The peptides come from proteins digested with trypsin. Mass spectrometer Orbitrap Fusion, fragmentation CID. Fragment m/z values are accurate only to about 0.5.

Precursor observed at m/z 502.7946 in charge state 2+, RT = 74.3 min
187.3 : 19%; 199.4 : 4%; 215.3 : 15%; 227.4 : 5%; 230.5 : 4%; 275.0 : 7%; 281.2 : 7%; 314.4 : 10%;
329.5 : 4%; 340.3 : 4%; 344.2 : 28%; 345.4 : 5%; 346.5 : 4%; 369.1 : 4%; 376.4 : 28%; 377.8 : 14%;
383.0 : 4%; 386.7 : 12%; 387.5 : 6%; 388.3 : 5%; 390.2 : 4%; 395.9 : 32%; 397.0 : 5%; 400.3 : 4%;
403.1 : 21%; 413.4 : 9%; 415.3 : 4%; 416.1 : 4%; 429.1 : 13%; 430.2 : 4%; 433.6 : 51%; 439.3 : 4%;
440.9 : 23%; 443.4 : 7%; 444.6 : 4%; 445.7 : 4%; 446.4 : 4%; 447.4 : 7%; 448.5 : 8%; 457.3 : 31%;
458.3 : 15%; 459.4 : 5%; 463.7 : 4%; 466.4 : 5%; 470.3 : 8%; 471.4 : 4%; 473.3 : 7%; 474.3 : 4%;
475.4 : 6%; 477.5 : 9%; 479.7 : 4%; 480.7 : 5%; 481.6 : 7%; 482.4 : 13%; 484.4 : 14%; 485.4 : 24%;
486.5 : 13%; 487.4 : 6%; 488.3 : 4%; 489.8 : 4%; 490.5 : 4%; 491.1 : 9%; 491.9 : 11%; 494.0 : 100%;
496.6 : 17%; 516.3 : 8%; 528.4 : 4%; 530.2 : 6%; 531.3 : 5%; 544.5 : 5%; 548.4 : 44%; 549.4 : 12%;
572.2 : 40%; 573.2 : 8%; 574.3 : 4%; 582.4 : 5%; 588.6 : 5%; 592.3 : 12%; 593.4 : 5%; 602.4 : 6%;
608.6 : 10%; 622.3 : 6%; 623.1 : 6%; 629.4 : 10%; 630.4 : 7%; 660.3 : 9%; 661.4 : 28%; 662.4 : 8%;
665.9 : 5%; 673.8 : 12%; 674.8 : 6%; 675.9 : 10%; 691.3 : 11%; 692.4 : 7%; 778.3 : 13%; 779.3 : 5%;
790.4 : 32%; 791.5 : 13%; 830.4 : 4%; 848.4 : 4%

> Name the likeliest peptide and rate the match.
{"TIELDGK(+229.16)": "95%"}

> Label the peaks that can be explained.
b3 at 344.2; y1 at 376.4; y5^2 at 395.9; y2-H2O at 415.3; b4-H2O at 439.3; b4 at 457.3; prec-H2O^2 at 494.0; y3 at 548.4; y3 isotope at 549.4; b5 at 572.2; b5 isotope at 573.2; b6 at 629.4; y4 at 661.4; y4 isotope at 662.4; y5 at 790.4; y5 isotope at 791.5

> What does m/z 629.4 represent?
Peak m/z 629.4 -> b6: the first 6 residues (TIELDG), charge 1+.

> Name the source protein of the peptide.
Ras-related protein Rab-8A (Rab8a, P55258), residues 49 to 55; the same sequence is also encoded elsewhere (other genes: 5).

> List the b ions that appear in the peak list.
b3, b4, b5 and b6.